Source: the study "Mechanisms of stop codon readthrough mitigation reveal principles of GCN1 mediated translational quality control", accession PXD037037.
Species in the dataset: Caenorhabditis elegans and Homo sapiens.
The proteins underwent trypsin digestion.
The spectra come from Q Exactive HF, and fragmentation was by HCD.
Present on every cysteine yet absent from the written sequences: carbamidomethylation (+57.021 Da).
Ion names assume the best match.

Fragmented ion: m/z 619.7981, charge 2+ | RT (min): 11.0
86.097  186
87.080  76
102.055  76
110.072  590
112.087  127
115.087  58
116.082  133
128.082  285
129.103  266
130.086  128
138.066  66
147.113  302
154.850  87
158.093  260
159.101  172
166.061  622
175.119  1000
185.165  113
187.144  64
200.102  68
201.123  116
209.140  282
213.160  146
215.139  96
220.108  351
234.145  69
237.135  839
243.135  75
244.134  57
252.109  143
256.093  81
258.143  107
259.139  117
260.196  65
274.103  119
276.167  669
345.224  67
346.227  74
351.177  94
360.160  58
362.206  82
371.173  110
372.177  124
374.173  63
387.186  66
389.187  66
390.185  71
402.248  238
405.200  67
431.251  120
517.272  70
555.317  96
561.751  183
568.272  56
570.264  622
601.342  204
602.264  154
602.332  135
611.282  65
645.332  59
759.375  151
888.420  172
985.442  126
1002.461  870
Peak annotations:
175.12 → y1
402.25 → y3
517.27 → y4
645.33 → y5
759.38 → y6
888.42 → y7
1002.46 → y8
570.26 → y9^2
237.14 → b2
351.18 → b3
158.09 → y1-NH3
985.44 → y8-NH3
561.75 → y9-NH3^2
209.14 → a2
611.28 → precursor-NH3^2
252.11 → HN internal
86.10 → imm(L/I)
102.06 → imm(E)
110.07 → imm(H)
112.09 → imm(R-NH3)
Candidate: VHNENQDLNR
Assignment confidence: very strong, 99%
Also possible: none
PTMs: none
Molecular formula: C49H79N19O19
Monoisotopic mass: 1237.5800 Da
Intensity explained: 50%
Cleavages seen: 8 of 9
Species: Caenorhabditis elegans
Precursor neutral mass: 1237.582 Da